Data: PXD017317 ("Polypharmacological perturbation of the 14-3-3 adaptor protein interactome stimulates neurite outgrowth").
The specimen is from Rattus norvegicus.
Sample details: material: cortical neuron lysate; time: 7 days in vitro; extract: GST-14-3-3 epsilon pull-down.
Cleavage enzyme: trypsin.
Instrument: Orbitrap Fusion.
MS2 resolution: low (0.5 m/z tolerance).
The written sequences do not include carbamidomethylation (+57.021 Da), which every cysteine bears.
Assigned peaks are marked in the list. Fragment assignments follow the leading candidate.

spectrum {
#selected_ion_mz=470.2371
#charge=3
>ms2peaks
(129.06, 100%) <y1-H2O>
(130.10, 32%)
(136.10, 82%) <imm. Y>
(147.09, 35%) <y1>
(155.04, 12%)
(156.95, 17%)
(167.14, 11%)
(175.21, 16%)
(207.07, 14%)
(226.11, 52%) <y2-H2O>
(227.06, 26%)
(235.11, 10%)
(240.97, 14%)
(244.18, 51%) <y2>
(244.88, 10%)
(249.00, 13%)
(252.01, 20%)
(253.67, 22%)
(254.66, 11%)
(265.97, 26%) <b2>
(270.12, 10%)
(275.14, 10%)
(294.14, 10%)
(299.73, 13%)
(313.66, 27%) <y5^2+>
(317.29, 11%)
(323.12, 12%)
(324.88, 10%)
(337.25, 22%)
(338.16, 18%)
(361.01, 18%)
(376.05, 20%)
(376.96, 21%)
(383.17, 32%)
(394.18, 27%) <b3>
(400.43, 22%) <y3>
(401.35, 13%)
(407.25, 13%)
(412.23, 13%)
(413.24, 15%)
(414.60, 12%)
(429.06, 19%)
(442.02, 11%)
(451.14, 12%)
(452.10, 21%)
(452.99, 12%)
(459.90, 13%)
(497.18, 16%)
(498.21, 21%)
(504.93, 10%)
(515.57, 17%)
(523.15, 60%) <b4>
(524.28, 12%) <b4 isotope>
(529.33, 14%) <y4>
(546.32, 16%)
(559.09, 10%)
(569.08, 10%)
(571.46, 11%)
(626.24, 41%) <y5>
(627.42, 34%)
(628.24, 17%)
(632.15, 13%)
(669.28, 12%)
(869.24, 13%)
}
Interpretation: HQQEPYPERPK
Confidence: 0.99
Modifications: none
Explained intensity: 41%
From protein: Centrosomal protein 170B (Cep170b, D4A1G8)
Protein positions: 186-196
Stretches of unproven order: H1-Q2, P5-Y6